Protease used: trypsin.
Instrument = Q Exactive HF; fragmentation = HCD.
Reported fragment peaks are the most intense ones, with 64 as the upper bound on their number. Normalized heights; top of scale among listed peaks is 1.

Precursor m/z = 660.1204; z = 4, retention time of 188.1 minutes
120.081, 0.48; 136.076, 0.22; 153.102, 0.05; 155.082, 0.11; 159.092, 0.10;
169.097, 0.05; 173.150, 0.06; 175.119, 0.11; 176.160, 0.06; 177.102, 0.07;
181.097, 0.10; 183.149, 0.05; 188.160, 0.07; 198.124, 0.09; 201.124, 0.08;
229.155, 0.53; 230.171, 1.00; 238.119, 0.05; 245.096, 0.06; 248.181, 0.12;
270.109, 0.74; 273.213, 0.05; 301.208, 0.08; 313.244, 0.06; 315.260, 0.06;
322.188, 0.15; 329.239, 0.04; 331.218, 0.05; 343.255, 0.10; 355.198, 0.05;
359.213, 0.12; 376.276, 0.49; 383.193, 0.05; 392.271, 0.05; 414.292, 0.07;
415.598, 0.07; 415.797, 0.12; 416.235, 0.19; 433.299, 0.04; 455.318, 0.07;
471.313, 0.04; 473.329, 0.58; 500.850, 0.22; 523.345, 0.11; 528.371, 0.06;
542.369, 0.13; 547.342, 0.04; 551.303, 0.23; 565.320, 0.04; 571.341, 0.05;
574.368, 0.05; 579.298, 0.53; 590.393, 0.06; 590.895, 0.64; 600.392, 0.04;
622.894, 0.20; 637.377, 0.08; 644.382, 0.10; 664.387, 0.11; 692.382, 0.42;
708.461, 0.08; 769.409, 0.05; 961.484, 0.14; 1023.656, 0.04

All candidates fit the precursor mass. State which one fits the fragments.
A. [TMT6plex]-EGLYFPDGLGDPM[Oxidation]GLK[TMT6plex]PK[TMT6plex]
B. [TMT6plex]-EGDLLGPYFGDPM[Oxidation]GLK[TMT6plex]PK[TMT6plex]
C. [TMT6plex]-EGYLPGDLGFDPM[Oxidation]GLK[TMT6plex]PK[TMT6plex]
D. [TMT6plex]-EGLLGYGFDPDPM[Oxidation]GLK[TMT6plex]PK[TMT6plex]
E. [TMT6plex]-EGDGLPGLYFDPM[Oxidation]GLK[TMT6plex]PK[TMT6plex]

C fits best. Match counts for b and y ions: 10 for A, 9 for B, 12 for C, 9 for D and 9 for E.

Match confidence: 0.99
Peak assignments: 120.08 -> Imm-F, 136.08 -> Imm-Y, 155.08 -> int. PG, 230.17 -> cleaved tag, 245.10 -> int. PM[Oxidation], 270.11 -> int. PGD, 331.22 -> a1+, 359.21 -> b1+, 376.28 -> y1+, 383.19 -> int. LPGD, 415.60 -> y7+++, 415.80 -> y3++, 416.24 -> b2+, 455.32 -> y2-H2O+, 473.33 -> y2+, 500.85 -> y5++, 528.37 -> int. GLK[TMT6plex], 542.37 -> y6-CH4SO++, 551.30 -> a3+, 574.37 -> y6++, 579.30 -> b3+, 590.90 -> y7-CH4SO++, 622.89 -> y7++, 664.39 -> a4+, 692.38 -> b4+, 961.48 -> b7+